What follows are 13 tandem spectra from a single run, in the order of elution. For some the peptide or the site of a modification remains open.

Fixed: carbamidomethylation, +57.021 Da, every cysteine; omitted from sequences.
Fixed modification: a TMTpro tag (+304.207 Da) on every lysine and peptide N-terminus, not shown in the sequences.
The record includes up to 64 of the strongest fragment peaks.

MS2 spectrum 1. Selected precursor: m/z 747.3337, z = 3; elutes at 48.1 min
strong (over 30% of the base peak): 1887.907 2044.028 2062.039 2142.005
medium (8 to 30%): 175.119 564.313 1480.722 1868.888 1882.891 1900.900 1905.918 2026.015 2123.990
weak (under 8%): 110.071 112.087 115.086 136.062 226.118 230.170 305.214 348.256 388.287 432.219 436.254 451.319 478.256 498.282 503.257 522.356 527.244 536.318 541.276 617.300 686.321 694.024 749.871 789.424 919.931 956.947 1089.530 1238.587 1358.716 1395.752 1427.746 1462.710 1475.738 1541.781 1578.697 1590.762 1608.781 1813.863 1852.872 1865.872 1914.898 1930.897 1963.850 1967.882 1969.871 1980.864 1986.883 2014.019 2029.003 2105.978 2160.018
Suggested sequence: MQPQS[+79.9663]SGSLRS[+79.9663]NAGAER
Estimated confidence: low
Close rivals: MQPQSS[+79.9663]GSLRS[+79.9663]NAGAER (very low); MQPQSSGS[+79.9663]LRS[+79.9663]NAGAER (very low)
Positional isomers that this scan does not fully resolve.
Ion assignments, taking the likeliest candidate:
ion	m/z
imm R-NH3	112.087
y1	175.119
intact tag	305.214
y4	432.219
b1	436.254
y9-H3PO4++	478.256
y5	503.257
y9++	527.244
a2	536.318
b2	564.313
y6	617.300
y7-H3PO4	686.321
b4	789.424
b15-H3PO4++	919.931
b8-H3PO4	1089.530
b10-H3PO4	1358.716
y15-H3PO4	1578.697
b16-H3PO4	1967.882

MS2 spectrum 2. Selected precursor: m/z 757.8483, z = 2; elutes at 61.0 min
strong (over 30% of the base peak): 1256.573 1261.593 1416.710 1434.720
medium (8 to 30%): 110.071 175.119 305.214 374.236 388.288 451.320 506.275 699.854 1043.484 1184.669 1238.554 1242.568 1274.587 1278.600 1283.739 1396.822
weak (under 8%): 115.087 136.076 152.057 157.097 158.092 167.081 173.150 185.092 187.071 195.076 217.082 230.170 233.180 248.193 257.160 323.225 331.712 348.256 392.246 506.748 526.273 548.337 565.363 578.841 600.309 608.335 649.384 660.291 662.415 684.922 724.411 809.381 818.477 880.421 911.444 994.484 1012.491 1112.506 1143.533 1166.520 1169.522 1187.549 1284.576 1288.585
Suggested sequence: S[+79.9663]YASSETMVR
Estimated confidence: fairly high
Close rivals: -
Modified residues: phosphorylation on S1 | Cleavages seen: 5 of 9 | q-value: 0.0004
Ion assignments:
ion	m/z
imm Y	136.076
y1-NH3	158.092
y1	175.119
y2-NH3	257.160
intact tag	305.214
y4	506.275
b3-H3PO4	608.335
y7	809.381
y8	880.421
b6-H3PO4	911.444
b7-H3PO4	1012.491
y9	1043.484
b8-H3PO4	1143.533

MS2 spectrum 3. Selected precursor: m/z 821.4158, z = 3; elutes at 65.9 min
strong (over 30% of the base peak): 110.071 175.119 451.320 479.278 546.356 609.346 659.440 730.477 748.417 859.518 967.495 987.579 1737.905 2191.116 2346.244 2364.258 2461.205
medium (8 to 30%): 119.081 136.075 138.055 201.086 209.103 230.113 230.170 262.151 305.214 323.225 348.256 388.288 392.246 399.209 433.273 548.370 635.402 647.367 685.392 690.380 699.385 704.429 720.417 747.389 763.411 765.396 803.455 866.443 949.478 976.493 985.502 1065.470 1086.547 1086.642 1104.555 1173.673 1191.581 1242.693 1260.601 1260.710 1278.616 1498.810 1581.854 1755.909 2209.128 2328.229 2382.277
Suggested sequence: QLLAEQVSSHTTSS[+79.9663]PLHSR
Estimated confidence: fairly high
Close rivals: -
Modified residues: phosphorylation on S14 | Cleavages seen: 15 of 18
Ion assignments:
ion	m/z
imm H	110.071
y1	175.119
int. AE	201.086
y2	262.151
intact tag	305.214
y3	399.209
b1	433.273
b2	546.356
y5	609.346
b3	659.440
b10-H2O++	690.380
b10++	699.385
b4	730.477
y7-H3PO4	765.396
b5	859.518
y8-H3PO4	866.443
y9-H3PO4	967.495
b6	987.579
y9	1065.470
b7	1086.642
y10-H3PO4	1104.555
b8	1173.673
y11-H3PO4	1191.581
b9-H2O	1242.693
b9	1260.710
y12-H3PO4	1278.616
b11	1498.810
b12-H2O	1581.854
b14-H3PO4	1755.909

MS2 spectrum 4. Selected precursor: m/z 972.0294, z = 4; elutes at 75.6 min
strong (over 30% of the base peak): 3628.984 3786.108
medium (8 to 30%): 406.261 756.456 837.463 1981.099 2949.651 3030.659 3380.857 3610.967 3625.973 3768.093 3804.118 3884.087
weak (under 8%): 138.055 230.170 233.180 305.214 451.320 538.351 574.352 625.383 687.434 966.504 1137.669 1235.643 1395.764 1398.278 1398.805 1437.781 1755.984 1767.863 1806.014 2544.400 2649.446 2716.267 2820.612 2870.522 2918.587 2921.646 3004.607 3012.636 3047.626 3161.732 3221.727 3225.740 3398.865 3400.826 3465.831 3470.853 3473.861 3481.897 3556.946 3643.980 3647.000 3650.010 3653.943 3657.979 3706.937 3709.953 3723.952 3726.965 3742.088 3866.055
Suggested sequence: TPALS[+79.9663]PQRPLTTQQPQSGTLKEPDSSK
Estimated confidence: fairly high
Close rivals: -
Modified residues: phosphorylation on S5 | Cleavages seen: 10 of 26
Ion assignments:
ion	m/z
intact tag	305.214
b1	406.261
y1	451.320
y2	538.351
b3	574.352
y3	625.383
b4	687.434
y5	837.463
y6	966.504
b8-H3PO4	1137.669
b8	1235.643
y7	1398.805
b14-H3PO4	1806.014

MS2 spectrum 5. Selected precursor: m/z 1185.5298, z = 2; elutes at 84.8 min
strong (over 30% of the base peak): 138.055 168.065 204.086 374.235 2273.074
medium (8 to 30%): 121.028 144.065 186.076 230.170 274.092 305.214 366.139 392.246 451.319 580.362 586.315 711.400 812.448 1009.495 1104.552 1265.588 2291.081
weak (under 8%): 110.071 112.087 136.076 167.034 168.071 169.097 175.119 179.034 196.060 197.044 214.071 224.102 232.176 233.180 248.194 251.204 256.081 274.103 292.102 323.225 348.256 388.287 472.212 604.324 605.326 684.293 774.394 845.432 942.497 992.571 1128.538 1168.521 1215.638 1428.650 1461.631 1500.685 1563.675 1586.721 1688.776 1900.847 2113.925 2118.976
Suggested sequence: S[+79.9663]PDTSAYCYETMEK
Estimated confidence: fairly high
Close rivals: -
Modified residues: phosphorylation on S1 | Cleavages seen: 7 of 13
Ion assignments:
ion	m/z
imm Y	136.076
intact tag	305.214
y1	451.319
b1	472.212
y2	580.362
b3-H3PO4	586.315
b3	684.293
y3	711.400
b5-H3PO4	774.394
y4	812.448
b6-H3PO4	845.432
y6	1104.552
b8-H3PO4	1168.521

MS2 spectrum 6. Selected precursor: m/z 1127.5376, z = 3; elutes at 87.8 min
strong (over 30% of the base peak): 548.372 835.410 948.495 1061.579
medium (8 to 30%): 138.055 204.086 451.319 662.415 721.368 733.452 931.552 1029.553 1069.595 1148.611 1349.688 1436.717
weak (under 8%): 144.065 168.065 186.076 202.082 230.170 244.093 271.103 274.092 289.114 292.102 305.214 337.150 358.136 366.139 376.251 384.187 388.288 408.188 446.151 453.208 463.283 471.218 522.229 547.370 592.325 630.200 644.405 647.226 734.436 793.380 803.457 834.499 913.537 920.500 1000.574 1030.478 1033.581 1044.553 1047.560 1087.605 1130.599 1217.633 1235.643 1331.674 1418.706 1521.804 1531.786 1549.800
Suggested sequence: ASEENLLSSNSISNSDQDSS[+79.9663]PTANPK
Estimated confidence: fairly high
Close rivals: -
Modified residues: phosphorylation on S20 | Cleavages seen: 18 of 25
Ion assignments:
ion	m/z
int. SN	202.082
int. EN	244.093
int. SSN-H2O	271.103
int. SSN	289.114
intact tag	305.214
b1	376.251
int. PTAN	384.187
int. SDQD	446.151
y1	451.319
b2	463.283
y2	548.372
b3	592.325
y3-H2O	644.405
y3	662.415
b4	721.368
y4	733.452
y5	834.499
b5	835.410
y6-H2O	913.537
a6	920.500
y6	931.552
b6	948.495
y7-H3PO4	1000.574
a7	1033.581
b7-NH3	1044.553
b7	1061.579
y8-H3PO4	1087.605
b8-H2O	1130.599
b8	1148.611
b9-H2O	1217.633
b9	1235.643
b10-H2O	1331.674
b10	1349.688
b11-H2O	1418.706
b11	1436.717
a12	1521.804
b12-H2O	1531.786
b12	1549.800

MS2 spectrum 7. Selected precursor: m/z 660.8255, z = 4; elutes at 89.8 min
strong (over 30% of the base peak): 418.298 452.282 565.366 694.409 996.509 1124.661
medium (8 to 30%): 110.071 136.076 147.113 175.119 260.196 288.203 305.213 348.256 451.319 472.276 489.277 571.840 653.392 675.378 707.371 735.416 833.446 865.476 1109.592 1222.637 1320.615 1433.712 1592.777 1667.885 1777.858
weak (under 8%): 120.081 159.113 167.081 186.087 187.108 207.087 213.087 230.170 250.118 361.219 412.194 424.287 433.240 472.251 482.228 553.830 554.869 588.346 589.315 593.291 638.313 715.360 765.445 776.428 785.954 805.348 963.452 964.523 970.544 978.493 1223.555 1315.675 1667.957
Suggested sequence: FIEAGQYNS[+79.9663]HLYGTSVQSVR
Estimated confidence: high
Close rivals: -
Modified residues: phosphorylation on S9 | Cleavages seen: 13 of 19
Ion assignments:
ion	m/z
imm H	110.071
imm F	120.081
imm Y	136.076
int. SV-CO	159.113
y1	175.119
int. GQ	186.087
int. SV	187.108
intact tag	305.213
y3	361.219
a1	424.287
b1	452.282
y4-NH3	472.251
y4	489.277
b2	565.366
y5	588.346
y6	675.378
b3	694.409
y13-H3PO4++	715.360
b4	765.445
y7	776.428
y8	833.446
y9-H2O	978.493
y9	996.509
y10	1109.592
y12-H3PO4	1315.675
b10-H3PO4	1433.712
y14-H3PO4	1592.777
y16-H3PO4	1777.858

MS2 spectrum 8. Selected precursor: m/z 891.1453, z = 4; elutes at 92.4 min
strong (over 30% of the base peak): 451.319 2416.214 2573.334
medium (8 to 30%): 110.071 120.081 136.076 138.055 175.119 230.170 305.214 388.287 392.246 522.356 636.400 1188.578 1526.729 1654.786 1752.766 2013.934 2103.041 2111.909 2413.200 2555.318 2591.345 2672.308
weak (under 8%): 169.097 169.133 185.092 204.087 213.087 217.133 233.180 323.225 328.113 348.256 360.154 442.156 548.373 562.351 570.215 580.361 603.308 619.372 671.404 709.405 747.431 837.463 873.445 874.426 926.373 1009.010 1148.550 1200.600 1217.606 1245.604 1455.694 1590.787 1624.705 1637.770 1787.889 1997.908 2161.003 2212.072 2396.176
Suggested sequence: M[+15.9949]GQAGS[+79.9663]TISNS[+79.9663]HAQPFDFPDDNQNAK
Estimated confidence: very low
Close rivals: M[+15.9949]GQAGS[+79.9663]TIS[+79.9663]NSHAQPFDFPDDNQNAK (very low); M[+15.9949]GQAGS[+79.9663]T[+79.9663]ISNSHAQPFDFPDDNQNAK (very low); M[+15.9949]GQAGSTIS[+79.9663]NS[+79.9663]HAQPFDFPDDNQNAK (very low)
Positional isomers that this scan does not fully resolve.
Ion assignments, taking the likeliest candidate:
ion	m/z
imm H	110.071
imm F	120.081
intact tag	305.214
int. PDD	328.113
int. PFD	360.154
int. PDDN	442.156
y1	451.319
y2	522.356
int. PDDNQ	570.215
y8++	603.308
y3-NH3	619.372
y3	636.400
y4-NH3	747.431
y8-NH3	1188.578
b13-H3PO4	1624.705
b14-H3PO4	1752.766
b17-H3PO4	2111.909

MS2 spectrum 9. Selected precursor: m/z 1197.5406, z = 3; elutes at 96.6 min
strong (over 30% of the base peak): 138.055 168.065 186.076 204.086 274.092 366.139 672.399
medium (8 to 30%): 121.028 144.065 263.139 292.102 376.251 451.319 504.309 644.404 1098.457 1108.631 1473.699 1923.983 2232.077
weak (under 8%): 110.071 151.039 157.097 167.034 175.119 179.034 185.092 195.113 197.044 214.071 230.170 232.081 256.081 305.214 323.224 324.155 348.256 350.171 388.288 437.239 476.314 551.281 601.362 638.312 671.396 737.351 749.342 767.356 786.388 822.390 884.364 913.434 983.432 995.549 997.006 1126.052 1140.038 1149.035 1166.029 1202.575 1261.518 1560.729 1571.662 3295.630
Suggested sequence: AQPAPPELNSESEDYSPSSSETVRS[+79.9663]PNSPF
Estimated confidence: medium
Close rivals: AQPAPPELNSESEDYSPSSSETVRSPNS[+79.9663]PF (very low)
Positional isomers that this scan does not fully resolve.
Ion assignments, taking the likeliest candidate:
ion	m/z
y2	263.139
intact tag	305.214
int. PPE	324.155
a1	348.256
y3	350.171
b1	376.251
int. PPEL	437.239
a2	476.314
b2	504.309
int. PPELN	551.281
b3	601.362
int. PPELNS	638.312
a4	644.404
b4	672.399
y14-H3PO4++	737.351
y7-H3PO4	786.388
y7	884.364
y8	983.432
b7	995.549
b8	1108.631
y11-H3PO4	1202.575
y14-H3PO4	1473.699
y15-H3PO4	1560.729
y14	1571.662

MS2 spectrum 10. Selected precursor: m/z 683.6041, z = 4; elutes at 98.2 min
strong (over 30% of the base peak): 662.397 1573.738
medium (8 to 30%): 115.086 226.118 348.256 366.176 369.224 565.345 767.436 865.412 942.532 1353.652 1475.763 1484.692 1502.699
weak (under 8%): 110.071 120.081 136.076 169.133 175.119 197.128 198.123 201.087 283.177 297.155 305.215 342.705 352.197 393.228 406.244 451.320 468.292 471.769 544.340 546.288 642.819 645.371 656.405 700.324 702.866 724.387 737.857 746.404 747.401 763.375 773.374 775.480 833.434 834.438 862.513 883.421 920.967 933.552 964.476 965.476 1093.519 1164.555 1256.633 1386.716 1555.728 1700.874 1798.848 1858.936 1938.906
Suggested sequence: VERPSS[+79.9663]PFSMAPQASLPPVPPR
Estimated confidence: fairly high
Close rivals: VERPS[+79.9663]SPFSMAPQASLPPVPPR (very low)
Positional isomers that this scan does not fully resolve.
Modified residues: phosphorylation on S6 | Cleavages seen: 12 of 21
Ion assignments, taking the likeliest candidate:
ion	m/z
imm F	120.081
int. PV-CO	169.133
y1	175.119
int. PV	197.128
int. PQ-CO	198.123
int. PQ	226.118
y5++	283.177
int. APQ	297.155
intact tag	305.215
y3-NH3	352.197
y3	369.224
y4	468.292
b6-H3PO4++	471.769
y5	565.345
b8++	642.819
y6-NH3	645.371
y6	662.397
b10-H3PO4++	702.866
y14++	724.387
y7	775.480
y8	862.513
y9	933.552
b6-H3PO4	942.532
y21++	1164.555
b9-H2O	1353.652
b11-H3PO4	1475.763
b10-H2O	1484.692
b10	1502.699
b11-H2O	1555.728
b11	1573.738
b13-H3PO4	1700.874
b13	1798.848
b15-H3PO4	1858.936
b15-H2O	1938.906

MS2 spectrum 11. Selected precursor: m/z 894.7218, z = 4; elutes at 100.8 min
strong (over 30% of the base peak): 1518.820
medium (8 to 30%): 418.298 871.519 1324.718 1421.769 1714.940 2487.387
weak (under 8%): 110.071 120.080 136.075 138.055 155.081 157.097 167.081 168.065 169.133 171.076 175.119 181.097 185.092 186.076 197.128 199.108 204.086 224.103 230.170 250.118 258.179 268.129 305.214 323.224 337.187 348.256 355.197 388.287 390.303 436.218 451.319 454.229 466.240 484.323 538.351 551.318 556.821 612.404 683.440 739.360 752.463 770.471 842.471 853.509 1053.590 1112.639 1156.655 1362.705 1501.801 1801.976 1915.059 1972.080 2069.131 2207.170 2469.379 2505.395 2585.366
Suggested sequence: LPPASTPTSPSS[+79.9663]PGLSPVPPPDKVDGFSR
Estimated confidence: medium
Close rivals: LPPASTPTSPS[+79.9663]SPGLSPVPPPDKVDGFSR (very low)
Positional isomers that this scan does not fully resolve.
Ion assignments, taking the likeliest candidate:
ion	m/z
imm F	120.080
int. PG	155.081
int. SP-CO	157.097
int. SP-H2O	167.081
int. PV-CO	169.133
y1	175.119
int. TP-H2O	181.097
int. SP	185.092
int. PV	197.128
int. TP	199.108
intact tag	305.214
int. PGLS	355.197
a1	390.303
b1	418.298
int. PPAST	454.229
y4	466.240
int. PGLSPV	551.318
y7++	556.821
b3	612.404
b4	683.440
b5-H2O	752.463
b5	770.471
b6-H2O	853.509
b6	871.519
y7	1112.639
b9	1156.655
y9	1324.718
y10	1421.769
y11-NH3	1501.801
y11	1518.820
y13	1714.940
y14	1801.976
y15	1915.059
y16	1972.080
y17	2069.131

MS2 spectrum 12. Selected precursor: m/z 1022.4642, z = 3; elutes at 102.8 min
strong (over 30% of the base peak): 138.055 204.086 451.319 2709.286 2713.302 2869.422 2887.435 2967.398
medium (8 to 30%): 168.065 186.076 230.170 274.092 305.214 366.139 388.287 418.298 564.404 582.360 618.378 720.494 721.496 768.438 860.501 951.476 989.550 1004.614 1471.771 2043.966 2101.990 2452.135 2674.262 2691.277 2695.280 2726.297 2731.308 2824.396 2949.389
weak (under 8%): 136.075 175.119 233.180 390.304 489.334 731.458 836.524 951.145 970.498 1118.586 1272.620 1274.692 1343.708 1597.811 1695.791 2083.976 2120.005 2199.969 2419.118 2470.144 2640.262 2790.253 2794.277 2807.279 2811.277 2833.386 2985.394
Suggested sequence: IAELEEERS[+79.9663]QGS[+79.9663]TSNSDWMK
Estimated confidence: fairly high
Close rivals: -
Modified residues: phosphorylation on S9 and phosphorylation on S12 | Cleavages seen: 13 of 19 | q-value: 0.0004
Ion assignments:
ion	m/z
intact tag	305.214
a1	390.304
b1	418.298
y1	451.319
b2	489.334
y2	582.360
b3	618.378
b4	731.458
y3	768.438
b5	860.501
y5	970.498
b6	989.550
b7	1118.586
y8	1272.620
b8	1274.692
b9-H3PO4	1343.708
b10-H3PO4	1471.771
b12-H3PO4	1695.791
b17-H3PO4	2199.969

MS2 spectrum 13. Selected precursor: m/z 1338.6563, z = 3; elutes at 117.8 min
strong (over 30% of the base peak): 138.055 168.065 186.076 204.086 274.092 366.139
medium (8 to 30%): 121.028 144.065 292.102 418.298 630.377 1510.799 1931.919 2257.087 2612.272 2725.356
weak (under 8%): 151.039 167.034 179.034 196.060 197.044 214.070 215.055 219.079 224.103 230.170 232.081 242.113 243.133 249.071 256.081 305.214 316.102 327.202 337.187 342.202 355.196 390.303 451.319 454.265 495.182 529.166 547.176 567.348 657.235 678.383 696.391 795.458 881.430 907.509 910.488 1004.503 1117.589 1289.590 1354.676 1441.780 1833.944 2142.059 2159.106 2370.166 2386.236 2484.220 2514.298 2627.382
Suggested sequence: LPDPCGLLRDS[+79.9663]PPEPLDINQLPGSIVLEVDMDD
Estimated confidence: fairly high
Close rivals: -
Modified residues: phosphorylation on S11 | Cleavages seen: 11 of 32 | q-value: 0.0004
Ion assignments:
ion	m/z
int. PGS-H2O	224.103
int. PGS	242.113
y2	249.071
intact tag	305.214
int. LDI	342.202
int. LPGS	355.196
a1	390.303
b1	418.298
int. PGSIV	454.265
int. PGSIVL	567.348
b3	630.377
y12	1289.590
b21-NH3++	1354.676
b10	1441.780
b11-H3PO4	1510.799
b14-H3PO4	1833.944
b14	1931.919
b16	2142.059
b17-H3PO4	2159.106
b17	2257.087
b18	2370.166
b19-H3PO4	2386.236
b19	2484.220
b20-H3PO4	2514.298
b20	2612.272
b21-H3PO4	2627.382
b21	2725.356

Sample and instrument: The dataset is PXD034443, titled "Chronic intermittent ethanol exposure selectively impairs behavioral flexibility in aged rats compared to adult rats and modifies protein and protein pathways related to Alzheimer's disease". The material is from Rattus norvegicus. Recorded for this sample: material: hippocampus; time: aged (70 weeks old at start); extract: phosphopeptide enrichment; tmt mix: ethanol gavage and water gavage rats; fraction: 4. The sample was digested using trypsin. The instrument was Q Exactive HF.